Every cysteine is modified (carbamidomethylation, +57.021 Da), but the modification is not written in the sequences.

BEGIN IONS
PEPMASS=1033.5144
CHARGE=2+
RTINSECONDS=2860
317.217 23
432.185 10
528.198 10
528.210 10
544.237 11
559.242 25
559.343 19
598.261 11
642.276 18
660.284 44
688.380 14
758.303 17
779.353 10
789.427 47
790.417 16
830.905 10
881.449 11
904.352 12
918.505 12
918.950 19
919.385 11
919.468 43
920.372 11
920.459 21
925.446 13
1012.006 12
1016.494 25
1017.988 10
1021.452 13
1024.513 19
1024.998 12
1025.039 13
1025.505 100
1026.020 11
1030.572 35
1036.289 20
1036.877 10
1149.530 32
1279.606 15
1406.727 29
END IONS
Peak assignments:
317.217: y3 +VAK
559.343: y5 +EL
688.380: y6 +E
789.427: y7 +T
1030.572: y9 +LQ
1406.727: y12 +NYV
918.950: y17++
559.242: b6
660.284: b7 +T
1149.530: b11
881.449: y16-H2O++
642.276: b7-H2O
919.385: b9-H2O
920.372: b9-NH3
1024.513: prec-H2O++
1024.998: prec-NH3++
Peptide: TQGGSQTNYVLQTEELVAK
Estimated probability: 90%
Modifications: none | Formula: C88H144N24O33 | Mass error: -9.0 ppm | Intensity explained: 46% | Bonds covered: 9 of 18 | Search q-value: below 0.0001 | Precursor neutral mass: 2065.014 Da

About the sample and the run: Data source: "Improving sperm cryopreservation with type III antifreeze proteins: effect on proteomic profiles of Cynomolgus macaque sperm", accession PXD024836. Experimental condition: organism: Macaca fascicularis; material: sperm. Protease used: trypsin. Mass spectrometer: timsTOF Pro.